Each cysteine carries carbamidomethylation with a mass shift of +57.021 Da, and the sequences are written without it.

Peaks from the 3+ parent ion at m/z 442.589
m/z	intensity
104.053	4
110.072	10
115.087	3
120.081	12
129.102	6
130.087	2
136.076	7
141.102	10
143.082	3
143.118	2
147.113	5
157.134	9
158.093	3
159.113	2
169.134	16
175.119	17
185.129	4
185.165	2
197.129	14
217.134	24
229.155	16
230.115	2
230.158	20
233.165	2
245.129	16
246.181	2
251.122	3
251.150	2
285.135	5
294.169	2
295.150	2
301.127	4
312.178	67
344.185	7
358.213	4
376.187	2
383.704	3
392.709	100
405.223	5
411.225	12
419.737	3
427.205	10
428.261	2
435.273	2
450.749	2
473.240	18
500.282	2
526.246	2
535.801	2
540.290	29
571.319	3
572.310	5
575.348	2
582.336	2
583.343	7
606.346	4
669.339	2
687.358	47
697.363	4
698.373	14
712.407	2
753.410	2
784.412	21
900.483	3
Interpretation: ALAAVSTHTSIVR, probability 90%
Mods: none
Chemical formula: C57H100N18O18
Intensity explained: 10%
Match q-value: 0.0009
Precursor neutral mass: 1324.745 Da
Cleavage: one end was not made by the enzyme
Fragment matches: 175.12 = y1; 575.35 = y5; 712.41 = y6; 900.48 = y8; 450.75 = y8(2+); 500.28 = y9(2+); 535.80 = y10(2+); 571.32 = y11(2+); 185.13 = b2; 158.09 = y1-17; 157.13 = a2; 110.07 = immonium H

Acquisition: Conditions of this sample: organism: Gallus gallus; fraction: high-pH fraction 7. The peptides result from digestion with trypsin. Fragmentation: HCD; instrument: Q Exactive.